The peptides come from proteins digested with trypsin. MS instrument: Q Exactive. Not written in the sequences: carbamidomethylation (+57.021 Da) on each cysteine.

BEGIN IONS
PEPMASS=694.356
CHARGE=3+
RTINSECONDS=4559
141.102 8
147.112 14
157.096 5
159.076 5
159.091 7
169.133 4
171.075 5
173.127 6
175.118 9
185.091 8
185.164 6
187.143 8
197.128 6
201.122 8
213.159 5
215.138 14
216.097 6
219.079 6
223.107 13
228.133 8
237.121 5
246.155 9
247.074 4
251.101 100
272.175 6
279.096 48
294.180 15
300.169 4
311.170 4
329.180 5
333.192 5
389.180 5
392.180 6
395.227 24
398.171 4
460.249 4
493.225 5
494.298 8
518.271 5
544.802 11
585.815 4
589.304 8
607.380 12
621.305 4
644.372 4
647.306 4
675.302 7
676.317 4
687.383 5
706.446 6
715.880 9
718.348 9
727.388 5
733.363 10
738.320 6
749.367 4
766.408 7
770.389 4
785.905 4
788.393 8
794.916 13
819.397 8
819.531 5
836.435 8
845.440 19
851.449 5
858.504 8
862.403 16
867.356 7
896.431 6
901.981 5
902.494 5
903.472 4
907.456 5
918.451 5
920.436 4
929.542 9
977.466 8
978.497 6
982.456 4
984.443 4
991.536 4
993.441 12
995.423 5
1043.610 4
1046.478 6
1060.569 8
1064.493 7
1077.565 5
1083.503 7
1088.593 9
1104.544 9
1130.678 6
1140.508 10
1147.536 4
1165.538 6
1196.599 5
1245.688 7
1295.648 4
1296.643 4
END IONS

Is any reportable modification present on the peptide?
No modification to report.

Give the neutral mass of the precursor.
2080.046 Da, obtained as 3 × (m/z − 1.00728).

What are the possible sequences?
DYLTGTGQDSSHLVLVTFK [near certain]

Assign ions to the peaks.
y1 (147.11), TG internal (159.08), VT-CO internal (173.13), LV-CO internal (185.16), LT-CO internal (187.14), LT-H2O internal (197.13), VT internal (201.12), LV internal (213.16), LT internal (215.14), GTG internal (216.10), a2 (251.10), b2 (279.10), y2 (294.18), b3 (392.18), y3 (395.23), b4 (493.23), y4 (494.30), y5 (607.38), y6 (706.45), y13^2 (715.88), y14^2 (766.41), y15-H2O^2 (785.91), y15^2 (794.92), y7 (819.53), y16-H2O^2 (836.44), y16^2 (845.44), y17^2 (901.98), y9 (1043.61), y11 (1245.69)

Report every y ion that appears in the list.
y1, y2, y3, y4, y5, y6, y7, y9, y11, y13, y14, y15, y16 and y17.

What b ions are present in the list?
b2, b3 and b4.

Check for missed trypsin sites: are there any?
Missed sites: 0.